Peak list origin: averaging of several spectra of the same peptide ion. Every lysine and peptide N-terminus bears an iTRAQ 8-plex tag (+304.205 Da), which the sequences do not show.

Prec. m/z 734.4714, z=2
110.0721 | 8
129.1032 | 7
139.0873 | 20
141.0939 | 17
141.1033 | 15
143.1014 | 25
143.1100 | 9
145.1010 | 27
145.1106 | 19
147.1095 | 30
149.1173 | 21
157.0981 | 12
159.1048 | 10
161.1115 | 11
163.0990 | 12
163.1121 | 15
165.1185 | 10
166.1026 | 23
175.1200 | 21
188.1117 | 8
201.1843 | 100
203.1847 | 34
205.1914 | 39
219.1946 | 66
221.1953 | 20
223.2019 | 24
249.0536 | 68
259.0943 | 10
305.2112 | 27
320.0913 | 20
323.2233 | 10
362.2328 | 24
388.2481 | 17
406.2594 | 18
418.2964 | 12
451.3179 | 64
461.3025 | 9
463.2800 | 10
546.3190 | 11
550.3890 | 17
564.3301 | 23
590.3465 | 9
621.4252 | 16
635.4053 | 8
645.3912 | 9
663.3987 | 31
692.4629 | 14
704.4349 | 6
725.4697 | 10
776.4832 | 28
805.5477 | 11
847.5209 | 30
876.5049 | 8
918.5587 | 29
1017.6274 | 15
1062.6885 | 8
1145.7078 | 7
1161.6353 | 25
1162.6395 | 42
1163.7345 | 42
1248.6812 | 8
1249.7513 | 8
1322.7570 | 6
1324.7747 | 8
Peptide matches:
#1 TGTVLAAVK | 0.99
Molecular formula: C52[13C]14H118N16[15N]2O18
Monoisotopic mass: 1466.9282 Da
Intensity explained: 29%
Cleavages seen: 8 of 8
Protein: tRNA-modifying protein YgfZ (ygfZ, P0ADE8)
Location: 276-284
Order taken from the database: none
Fragment annotation: 305.2112 cleaved tag, 406.2594 b1, 451.3179 y1, 463.2800 b2, 546.3190 b3-H2O, 550.3890 y2, 564.3301 b3, 621.4252 y3, 635.4053 a4, 645.3912 b4-H2O, 663.3987 b4, 692.4629 y4, 725.4697 precursor-H2O 2+, 776.4832 b5, 805.5477 y5, 847.5209 b6, 918.5587 b7, 1017.6274 b8, 1062.6885 y8

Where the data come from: The sample was obtained from Escherichia coli. Ion dissociation was performed by HCD.